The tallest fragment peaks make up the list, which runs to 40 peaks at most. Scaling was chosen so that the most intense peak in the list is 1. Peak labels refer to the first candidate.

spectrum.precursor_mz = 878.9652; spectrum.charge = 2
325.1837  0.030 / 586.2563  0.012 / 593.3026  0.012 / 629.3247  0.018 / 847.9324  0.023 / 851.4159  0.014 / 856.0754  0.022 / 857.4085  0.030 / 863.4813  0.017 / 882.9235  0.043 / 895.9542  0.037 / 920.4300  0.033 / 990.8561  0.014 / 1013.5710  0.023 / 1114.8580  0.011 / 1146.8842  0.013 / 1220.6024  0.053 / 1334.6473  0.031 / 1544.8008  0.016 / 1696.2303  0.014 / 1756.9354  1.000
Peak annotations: y7-H2O at 857.4085; y10 at 1220.6024; y11 at 1334.6473; y13 at 1544.8008; prec at 1756.9354
Peptide call: VIPINPTFDQWEGLK
Certainty: 60%
Runners-up: none found

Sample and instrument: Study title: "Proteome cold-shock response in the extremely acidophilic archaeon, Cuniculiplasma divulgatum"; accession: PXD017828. organism=Cuniculiplasma divulgatum. The study asks how the acidophilic archaeon Cuniculiplasma divulgatum responds to a short cold shock. Triplicate exponential cultures grown at 37 °C were split; one half was placed at 0 °C for 3 h while the other half stayed at 37 °C, and intracellular proteomes were compared by label-free quantification. Experimental condition: strain: S5 (JCM 30642T); material: cells; medium: modified DSMZ medium 88. Digestion was done with trypsin.